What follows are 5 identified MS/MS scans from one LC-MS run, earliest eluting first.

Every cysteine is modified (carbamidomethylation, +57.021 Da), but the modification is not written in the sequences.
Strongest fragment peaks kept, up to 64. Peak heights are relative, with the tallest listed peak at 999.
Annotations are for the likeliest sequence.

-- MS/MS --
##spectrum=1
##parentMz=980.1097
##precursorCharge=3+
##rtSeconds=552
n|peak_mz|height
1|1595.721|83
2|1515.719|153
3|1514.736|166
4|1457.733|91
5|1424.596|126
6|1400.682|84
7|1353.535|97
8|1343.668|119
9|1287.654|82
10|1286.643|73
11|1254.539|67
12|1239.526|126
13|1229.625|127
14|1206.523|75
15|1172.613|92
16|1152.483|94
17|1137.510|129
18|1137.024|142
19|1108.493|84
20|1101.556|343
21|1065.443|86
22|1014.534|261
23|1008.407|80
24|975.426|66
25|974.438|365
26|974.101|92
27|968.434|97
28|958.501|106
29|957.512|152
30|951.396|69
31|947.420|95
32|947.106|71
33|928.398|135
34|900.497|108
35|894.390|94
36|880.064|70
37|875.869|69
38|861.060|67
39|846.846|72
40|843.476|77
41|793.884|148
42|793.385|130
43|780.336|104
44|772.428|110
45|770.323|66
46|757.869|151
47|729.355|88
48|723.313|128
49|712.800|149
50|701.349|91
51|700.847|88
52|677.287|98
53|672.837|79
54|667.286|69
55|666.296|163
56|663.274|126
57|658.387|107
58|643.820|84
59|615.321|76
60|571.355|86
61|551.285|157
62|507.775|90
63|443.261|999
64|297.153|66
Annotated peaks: y4 = 443.26, y5 = 571.36, y6 = 658.39, y7 = 772.43, y8 = 843.48, y9 = 900.50, y10 = 957.51, y11 = 1014.53, y11(2+) = 507.78, y12 = 1101.56, y12(2+) = 551.29, y13 = 1172.61, y14 = 1229.63, y14(2+) = 615.32, y15 = 1286.64, y15(2+) = 643.82, y16 = 1343.67, y17 = 1400.68, y17(2+) = 700.85, y18 = 1457.73, y18(2+) = 729.36, y19 = 1514.74, y19(2+) = 757.87, y20(2+) = 793.39, y29(2+) = 1108.49, y30(2+) = 1137.02, b9 = 666.30, b10 = 723.31, b11 = 780.34, b13 = 894.39, b14 = 951.40, b15 = 1008.41, b16 = 1065.44, b17 = 1152.48, b18 = 1239.53, b19 = 1353.54, b19(2+) = 677.29, b20 = 1424.60, b20(2+) = 712.80, b25-17(2+) = 846.85, p-18(3+) = 974.10, p-17(3+) = 974.44, internal PAQ = 297.15, y17(2+) 13C = 701.35, y20(2+) 13C = 793.88, y15 13C = 1287.65
Match: VGGSGGGGHGGGGGGGSSNAGGGGGGASGGGANSKPAQK [0.99]
Formula: C112H180N46O48
Intensity explained: 80%
Backbone bonds with an ion: 26 of 38
Order taken from the database: V1-H9, P36-K39

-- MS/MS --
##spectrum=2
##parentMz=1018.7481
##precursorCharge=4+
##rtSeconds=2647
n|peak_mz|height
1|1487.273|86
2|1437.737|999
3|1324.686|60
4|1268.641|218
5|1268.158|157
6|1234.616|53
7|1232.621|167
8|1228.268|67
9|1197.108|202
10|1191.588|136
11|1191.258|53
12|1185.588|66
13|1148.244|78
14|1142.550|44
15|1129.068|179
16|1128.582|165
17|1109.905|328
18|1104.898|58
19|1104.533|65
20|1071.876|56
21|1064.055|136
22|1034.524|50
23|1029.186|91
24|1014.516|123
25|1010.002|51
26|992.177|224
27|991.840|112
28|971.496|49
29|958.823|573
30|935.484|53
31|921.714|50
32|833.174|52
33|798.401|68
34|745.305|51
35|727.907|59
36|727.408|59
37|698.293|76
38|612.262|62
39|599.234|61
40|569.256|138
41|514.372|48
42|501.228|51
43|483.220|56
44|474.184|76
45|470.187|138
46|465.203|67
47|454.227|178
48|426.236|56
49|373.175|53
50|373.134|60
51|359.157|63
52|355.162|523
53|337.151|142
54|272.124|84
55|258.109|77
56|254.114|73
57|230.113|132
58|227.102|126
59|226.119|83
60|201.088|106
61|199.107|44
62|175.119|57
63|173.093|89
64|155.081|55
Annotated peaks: y1 = 175.12, y4 = 514.37, y12(2+) = 727.41, y16(2+) = 935.48, y18(2+) = 1014.52, y19(2+) = 1064.06, y20(2+) = 1128.58, y21(2+) = 1197.11, y21(3+) = 798.40, y22(2+) = 1232.62, y23(2+) = 1268.16, y24(2+) = 1324.69, y26(2+) = 1437.74, y26(3+) = 958.82, y27(2+) = 1487.27, y27(3+) = 991.84, y28(3+) = 1034.52, y30(3+) = 1109.91, y31(3+) = 1148.24, y32(3+) = 1191.26, b2 = 201.09, b3 = 272.12, b4 = 373.18, b5 = 501.23, b7 = 745.31, b3-18 = 254.11, b4-18 = 355.16, b5-18 = 483.22, b6-18 = 612.26, a2 = 173.09, internal PE-28 = 199.11, internal PE = 227.10, internal TQ = 230.11, internal QE = 258.11, internal TQE = 359.16, internal QED = 373.13, internal QEDP = 470.19, internal TQED = 474.18, y12(2+) 13C = 727.91, y27(3+) 13C = 992.18, y32(3+) 13C = 1191.59
Match: EAATQEDPEQVPELAAHEVSASEAEERPVAEEEILLR [0.99]
Formula: C172H275N47O67
Intensity explained: 75%
Backbone bonds with an ion: 20 of 36
Order taken from the database: E1-A2, P8-E9, P12-E13, S20-A21, S22-E25, E26-E33

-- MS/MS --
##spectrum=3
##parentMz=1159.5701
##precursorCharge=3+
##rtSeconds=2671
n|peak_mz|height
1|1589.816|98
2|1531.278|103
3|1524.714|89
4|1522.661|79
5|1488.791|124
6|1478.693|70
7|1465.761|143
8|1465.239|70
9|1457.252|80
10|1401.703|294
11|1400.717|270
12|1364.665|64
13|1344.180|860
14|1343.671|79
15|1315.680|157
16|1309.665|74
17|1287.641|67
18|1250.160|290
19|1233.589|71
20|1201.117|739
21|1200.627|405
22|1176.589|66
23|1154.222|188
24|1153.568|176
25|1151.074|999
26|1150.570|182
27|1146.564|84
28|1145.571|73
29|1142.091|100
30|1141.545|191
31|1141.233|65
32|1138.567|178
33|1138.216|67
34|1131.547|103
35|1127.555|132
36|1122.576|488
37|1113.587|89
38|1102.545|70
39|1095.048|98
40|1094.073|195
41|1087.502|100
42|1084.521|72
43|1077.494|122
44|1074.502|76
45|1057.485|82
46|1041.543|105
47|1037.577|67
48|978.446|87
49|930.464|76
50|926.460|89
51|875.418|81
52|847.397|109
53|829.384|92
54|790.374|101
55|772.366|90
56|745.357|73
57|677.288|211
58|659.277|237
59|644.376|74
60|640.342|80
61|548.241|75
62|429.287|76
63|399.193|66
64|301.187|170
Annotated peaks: y3 = 301.19, y4 = 429.29, y7 = 644.38, y17 = 1488.79, y18 = 1589.82, y25(2+) = 1094.07, y26(2+) = 1122.58, y27(2+) = 1151.07, y28(2+) = 1200.63, y29(2+) = 1250.16, y30(2+) = 1315.68, y31(2+) = 1344.18, y32(2+) = 1400.72, y33(2+) = 1465.24, b5 = 548.24, b6 = 677.29, b7 = 790.37, b8 = 847.40, b9 = 978.45, b10 = 1077.49, b11 = 1176.59, b12 = 1233.59, y26-18(2+) = 1113.59, y27-18(2+) = 1142.09, b4-18 = 399.19, b6-18 = 659.28, b7-18 = 772.37, b8-18 = 829.38, p-18(3+) = 1153.57
Match: SLSEMEIGMVVGGPEASAAATGGYGPVSGAVSGAKPGK [0.90]
Formula: C148H242N40O52S2
Intensity explained: 59%
Backbone bonds with an ion: 14 of 37
Order taken from the database: S1-M5, P14-A20, G22-V31, S32-A34, P36-K38

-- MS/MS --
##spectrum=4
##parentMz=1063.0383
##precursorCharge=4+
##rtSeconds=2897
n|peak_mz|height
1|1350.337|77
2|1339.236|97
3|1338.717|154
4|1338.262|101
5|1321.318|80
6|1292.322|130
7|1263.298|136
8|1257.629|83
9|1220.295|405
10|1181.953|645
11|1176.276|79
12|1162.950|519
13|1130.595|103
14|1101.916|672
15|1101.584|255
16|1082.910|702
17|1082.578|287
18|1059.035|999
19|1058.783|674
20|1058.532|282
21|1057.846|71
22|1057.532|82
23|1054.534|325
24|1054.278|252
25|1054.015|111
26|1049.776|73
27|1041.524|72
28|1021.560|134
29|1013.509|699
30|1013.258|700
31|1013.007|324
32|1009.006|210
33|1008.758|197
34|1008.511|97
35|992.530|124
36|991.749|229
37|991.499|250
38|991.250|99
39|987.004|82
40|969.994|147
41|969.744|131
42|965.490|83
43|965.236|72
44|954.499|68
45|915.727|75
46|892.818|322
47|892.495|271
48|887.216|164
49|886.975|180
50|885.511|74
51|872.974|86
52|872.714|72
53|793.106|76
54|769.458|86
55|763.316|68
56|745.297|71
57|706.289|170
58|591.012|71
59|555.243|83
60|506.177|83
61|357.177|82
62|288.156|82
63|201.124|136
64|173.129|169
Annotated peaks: y8 = 1021.56, y14(2+) = 885.51, y19(3+) = 793.11, y23(3+) = 892.50, y29(3+) = 1082.58, y30(3+) = 1101.58, y31(3+) = 1130.60, y32(3+) = 1162.95, y33(3+) = 1181.95, y34(3+) = 1220.30, y35(3+) = 1263.30, y36(3+) = 1292.32, y37(4+) = 991.25, y38(3+) = 1350.34, y38(4+) = 1013.01, b2 = 201.12, b3 = 288.16, b7 = 706.29, b8 = 763.32, b38(3+) = 1321.32, b4-18 = 357.18, b8-18 = 745.30, a2 = 173.13, p-18(4+) = 1058.53, p-17(4+) = 1058.78, y37(4+) 13C = 991.50, y37(4+) 13C2 = 991.75, y38(4+) 13C = 1013.26, y38(4+) 13C2 = 1013.51, p-17(4+) 13C = 1059.04, y29(3+) 13C = 1082.91, y30(3+) 13C = 1101.92
Match: SLSSSEDGPSGPSSLADGGLAHNLQDSVRHRILYLSEQLR [0.90]
Formula: C179H290N56O64
Intensity explained: 71%
Backbone bonds with an ion: 15 of 39
Order taken from the database: S1-L2, P12-D17, G18-A21, H22-D26, S27-I32, L33-Q38, L39-R40

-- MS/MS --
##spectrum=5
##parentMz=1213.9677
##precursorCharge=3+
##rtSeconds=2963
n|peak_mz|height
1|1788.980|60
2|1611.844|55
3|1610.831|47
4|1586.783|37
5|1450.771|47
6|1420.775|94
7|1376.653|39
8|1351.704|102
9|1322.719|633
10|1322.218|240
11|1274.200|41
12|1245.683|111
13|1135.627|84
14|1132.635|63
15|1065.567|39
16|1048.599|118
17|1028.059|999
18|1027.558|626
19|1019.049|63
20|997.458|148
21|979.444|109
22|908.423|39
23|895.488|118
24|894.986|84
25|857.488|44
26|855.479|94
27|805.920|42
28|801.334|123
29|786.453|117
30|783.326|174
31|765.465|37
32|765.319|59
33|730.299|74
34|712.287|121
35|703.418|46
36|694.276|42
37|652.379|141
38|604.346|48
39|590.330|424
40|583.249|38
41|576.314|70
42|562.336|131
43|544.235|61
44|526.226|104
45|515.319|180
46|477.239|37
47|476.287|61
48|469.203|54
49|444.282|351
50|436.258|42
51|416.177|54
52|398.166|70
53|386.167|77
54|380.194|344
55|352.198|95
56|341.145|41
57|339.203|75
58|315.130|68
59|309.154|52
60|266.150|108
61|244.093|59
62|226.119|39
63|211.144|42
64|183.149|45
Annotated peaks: y4 = 444.28, y5 = 515.32, y6 = 652.38, y7 = 765.47, y9 = 1048.60, y10 = 1135.63, y12 = 1351.70, y13 = 1450.77, y16 = 1788.98, y16(2+) = 894.99, y19(2+) = 1027.56, y21(2+) = 1132.64, y26(2+) = 1322.22, b3 = 244.09, b4 = 315.13, b5 = 386.17, b7 = 544.24, b9 = 730.30, b10 = 801.33, b12 = 997.46, b17 = 1376.65, b19 = 1586.78, y19-17(2+) = 1019.05, b7-18 = 526.23, b8-18 = 583.25, b9-18 = 712.29, b10-18 = 783.33, b12-18 = 979.44, internal PL-28 = 183.15, internal PL = 211.14, internal PGA = 226.12, internal PPA = 266.15, internal PGPG = 309.15, internal PLQ = 339.20, internal PGPGA = 380.19, internal PGAPL = 436.26, internal PLPPA = 476.29, internal PPAPLQ = 604.35, y16(2+) 13C = 895.49, y19(2+) 13C = 1028.06, y26(2+) 13C = 1322.72
Match: GADAAGTGEAPVPGPGAPLPPAPLQVSESPWLHAPSLK [0.90]
Formula: C165H255N43O50
Intensity explained: 77%
Backbone bonds with an ion: 18 of 37
Order taken from the database: G1-D3, G6-T7, G8-E9, P11-V12, P13-A17, P18-L19, P20-A22, P23-Q25, S27-E28, P30-W31, P35-K38

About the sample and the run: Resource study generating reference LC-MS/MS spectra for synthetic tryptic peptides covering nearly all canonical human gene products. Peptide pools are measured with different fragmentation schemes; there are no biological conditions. Fragmentation by HCD. Material: synthetic peptides.